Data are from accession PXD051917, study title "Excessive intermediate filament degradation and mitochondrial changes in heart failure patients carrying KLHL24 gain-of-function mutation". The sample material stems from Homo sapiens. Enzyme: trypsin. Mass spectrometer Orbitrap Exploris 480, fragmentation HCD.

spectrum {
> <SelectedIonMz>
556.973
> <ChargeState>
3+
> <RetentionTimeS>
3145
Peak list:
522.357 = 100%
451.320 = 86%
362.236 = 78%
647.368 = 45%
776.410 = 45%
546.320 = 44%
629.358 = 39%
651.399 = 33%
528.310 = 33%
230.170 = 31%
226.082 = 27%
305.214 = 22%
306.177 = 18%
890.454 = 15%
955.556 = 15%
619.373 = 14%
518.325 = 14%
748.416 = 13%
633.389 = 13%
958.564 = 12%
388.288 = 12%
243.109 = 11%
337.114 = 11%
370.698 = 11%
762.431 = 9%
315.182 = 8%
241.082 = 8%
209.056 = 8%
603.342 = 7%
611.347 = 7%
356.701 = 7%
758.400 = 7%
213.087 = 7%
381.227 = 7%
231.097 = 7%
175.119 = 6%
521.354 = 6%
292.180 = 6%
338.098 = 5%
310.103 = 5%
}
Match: (tmtpro)-GPSTENQEAK(tmtpro)
Certainty: 0.99
Calculated mass: 1667.8976 Da
Matched intensity: 75%
Backbone bonds with an ion: 8 of 9
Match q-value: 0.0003
Protein: Golgi-specific brefeldin A-resistance guanine nucleotide exchange factor 1 (GBF1, Q92538)
Protein positions: 1096-1105
Organism: Homo sapiens
Residues the ladder does not order: P2-S3
Peak labels:
213.087  internal-TE-H2O
231.097  internal-TE
243.109  internal-NQ
305.214  intact tag
362.236  b1
381.227  y4-H2O^2
451.320  y1
518.325  a3
522.357  y2
528.310  b3-H2O
546.320  b3
619.373  a4
629.358  b4-H2O
633.389  y3-H2O
647.368  b4
651.399  y3
748.416  a5
758.400  b5-H2O
762.431  y4-NH3
776.410  b5
890.454  b6